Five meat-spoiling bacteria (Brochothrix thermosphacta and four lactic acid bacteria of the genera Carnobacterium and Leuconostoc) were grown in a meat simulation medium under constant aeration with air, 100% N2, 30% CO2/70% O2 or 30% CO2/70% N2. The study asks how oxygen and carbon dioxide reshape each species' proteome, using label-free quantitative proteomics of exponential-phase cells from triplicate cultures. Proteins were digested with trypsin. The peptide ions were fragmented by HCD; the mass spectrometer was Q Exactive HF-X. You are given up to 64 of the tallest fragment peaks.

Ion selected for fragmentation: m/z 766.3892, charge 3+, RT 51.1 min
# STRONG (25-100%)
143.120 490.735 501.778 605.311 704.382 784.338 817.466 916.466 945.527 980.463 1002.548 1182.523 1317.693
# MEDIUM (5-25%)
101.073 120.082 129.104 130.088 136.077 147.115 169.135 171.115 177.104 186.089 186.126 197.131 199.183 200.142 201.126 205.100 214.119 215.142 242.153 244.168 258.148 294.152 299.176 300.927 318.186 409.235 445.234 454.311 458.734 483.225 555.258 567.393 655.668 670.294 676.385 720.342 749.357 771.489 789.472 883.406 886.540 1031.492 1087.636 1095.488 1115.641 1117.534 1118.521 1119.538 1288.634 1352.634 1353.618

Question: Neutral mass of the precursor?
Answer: Subtract 1.00728 from the m/z and multiply the result by 3: 2296.146 Da.

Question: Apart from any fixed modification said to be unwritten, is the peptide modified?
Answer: Yes. The peptide carries the following: oxidation on M19.

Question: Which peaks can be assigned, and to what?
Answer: 147.12 is y(1) +K; 294.15 is y(2) +M[+15.9949]; 670.29 is y(5) +DNF; 784.34 is y(6) +N; 883.41 is y(7) +V; 980.46 is y(8) +P; 490.74 is y(8)++; 1095.49 is y(9) +D; 1182.52 is y(10) +S; 1352.63 is y(12) +GI; 605.31 is b(5); 704.38 is b(6) +V; 817.47 is b(7) +I; 409.24 is b(7)++; 945.53 is b(8) +Q; 1002.55 is b(9) +G; 501.78 is b(9)++; 1115.64 is b(10) +I; 1317.69 is b(12) +SD; 129.10 is y(1)-H2O; 130.09 is y(1)-NH3; 720.34 is y(6)-CH4SO; 916.47 is y(8)-CH4SO; 458.73 is y(8)-CH4SO++; 1031.49 is y(9)-CH4SO; 1118.52 is y(10)-CH4SO; 1288.63 is y(12)-CH4SO; 676.39 is a(6); 789.47 is a(7); 1087.64 is a(10); 143.12 is internal GI-CO; 169.14 is internal PV-CO; 171.12 is internal GI; 186.09 is internal QG; 186.13 is internal VN-CO; 197.13 is internal PV; 201.13 is internal IS; 214.12 is internal VN; 242.15 is internal IQ; 258.15 is internal GIS; 299.18 is internal IQG; 101.07 is immonium Q; 120.08 is immonium F; 136.08 is immonium Y

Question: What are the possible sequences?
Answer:
#1 GRDLYVIQGISDPVNDNFM[+15.9949]K, firm, 99%

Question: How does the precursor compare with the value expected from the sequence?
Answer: From the calculated m/z, 766.3792, an error of +13.0 ppm follows.